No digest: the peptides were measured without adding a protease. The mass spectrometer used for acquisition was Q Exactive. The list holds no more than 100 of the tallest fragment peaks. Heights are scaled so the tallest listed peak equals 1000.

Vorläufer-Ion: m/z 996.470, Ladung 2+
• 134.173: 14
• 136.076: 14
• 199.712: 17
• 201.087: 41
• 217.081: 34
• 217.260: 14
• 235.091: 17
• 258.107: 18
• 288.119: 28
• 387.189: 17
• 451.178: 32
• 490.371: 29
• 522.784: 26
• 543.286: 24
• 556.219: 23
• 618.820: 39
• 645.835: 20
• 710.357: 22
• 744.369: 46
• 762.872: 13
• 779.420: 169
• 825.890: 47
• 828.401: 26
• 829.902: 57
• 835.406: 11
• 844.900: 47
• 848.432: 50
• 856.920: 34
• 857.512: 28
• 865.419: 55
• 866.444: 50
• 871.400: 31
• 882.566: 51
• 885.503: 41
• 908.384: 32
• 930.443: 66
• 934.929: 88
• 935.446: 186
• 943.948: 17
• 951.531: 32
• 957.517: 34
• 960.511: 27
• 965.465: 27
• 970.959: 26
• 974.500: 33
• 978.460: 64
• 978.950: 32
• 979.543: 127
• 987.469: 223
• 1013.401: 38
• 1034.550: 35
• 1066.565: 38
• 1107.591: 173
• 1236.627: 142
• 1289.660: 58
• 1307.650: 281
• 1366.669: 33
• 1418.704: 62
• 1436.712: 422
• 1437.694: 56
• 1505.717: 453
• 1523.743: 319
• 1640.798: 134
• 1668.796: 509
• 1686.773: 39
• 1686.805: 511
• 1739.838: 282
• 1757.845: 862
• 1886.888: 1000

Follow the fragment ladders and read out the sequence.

A neutral mass of 1990.925 Da follows from the precursor at m/z 996.470 with charge 2+.

In the y series, reading runs from the C-terminus and begins at water plus a proton (19.018):
y2 235.091: +216.073 = perhaps D + T, or E + S (order unknown)
y(n) 556.219: +321.128 = an open gap
y(n) 1013.401: +457.182 = an open gap
The gap from the last y ion to the whole peptide (MH+) is 978.53, which corresponds to an open gap

b series from the N-terminal end, starting value H+ (1.007):
b(n) 387.189: +386.182 = an open gap
b(n) 543.286: +156.097 = R
b(n) 779.420: +236.134 = perhaps H + V (order unknown)
b(n) 866.444: +87.024 = S
b(n) 979.543: +113.099 = L/I
b(n) 1107.591: +128.048 = Q
b(n) 1236.627: +129.036 = E
b(n) 1307.650: +71.023 = A
b(n) 1436.712: +129.062 = E
b(n) 1523.743: +87.031 = S
b(n) 1686.805: +163.062 = Y
b(n) 1757.845: +71.040 = A
b(n) 1886.888: +129.043 = E
Step from the last b ion to MH+ less water: 87.03 = S

These singly charged ions give only part of the sequence: [386.182]R[236.134]SLQEAESYAES. L stands for leucine or isoleucine, which have the same mass.

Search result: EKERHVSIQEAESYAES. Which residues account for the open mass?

- EKE: calculated 386.180, observed 386.182
- HV: calculated 236.127, observed 236.134
Total: 1990.923 Da calculated, 1990.925 Da from the precursor.

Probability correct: 0.99
Peak annotations: imm. Y = 136.076, int EA = 201.087, y2-H2O = 217.081, y2 = 235.091, int QE = 258.107, y3-H2O = 288.119, b3 = 387.189, y4-H2O = 451.178, b4 = 543.286, y5 = 556.219, b10^2+ = 618.820, b11-NH3^2+ = 645.835, b12-NH3^2+ = 710.357, b6 = 779.420, b14-NH3^2+ = 835.406, b7-H2O = 848.432, b7 = 866.444, b16-H2O^2+ = 934.929, b16-NH3^2+ = 935.446, b16^2+ = 943.948, a8 = 951.531, b8 = 979.543, prec-H2O^2+ = 987.469, y9 = 1013.401, b9 = 1107.591, b10 = 1236.627, b11-H2O = 1289.660, b11 = 1307.650, b12-H2O = 1418.704, b12 = 1436.712, b13-H2O = 1505.717, b13 = 1523.743, b14-H2O = 1668.796, b14 = 1686.805, b15-H2O = 1739.838, b15 = 1757.845, b16 = 1886.888